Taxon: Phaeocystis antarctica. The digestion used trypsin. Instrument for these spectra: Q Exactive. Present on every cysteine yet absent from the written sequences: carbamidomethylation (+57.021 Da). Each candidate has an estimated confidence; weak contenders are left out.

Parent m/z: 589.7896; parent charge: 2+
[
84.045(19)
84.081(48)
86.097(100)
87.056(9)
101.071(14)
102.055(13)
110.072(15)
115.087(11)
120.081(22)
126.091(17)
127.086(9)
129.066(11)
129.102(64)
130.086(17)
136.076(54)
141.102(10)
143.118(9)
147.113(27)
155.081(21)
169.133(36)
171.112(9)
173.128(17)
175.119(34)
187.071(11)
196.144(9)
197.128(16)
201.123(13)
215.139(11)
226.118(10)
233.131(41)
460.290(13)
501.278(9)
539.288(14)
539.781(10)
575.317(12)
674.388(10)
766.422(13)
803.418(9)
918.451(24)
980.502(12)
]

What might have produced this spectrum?
M(ox)IDEVDAITR - 99%

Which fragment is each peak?
Imm-E-H2O	84.045
Imm-L/I	86.097
Imm-E	102.055
y1	175.119
b2-CH4SO	197.128
a2	233.131
y4	460.290
y5	575.317
y6	674.388
y7	803.418
y8	918.451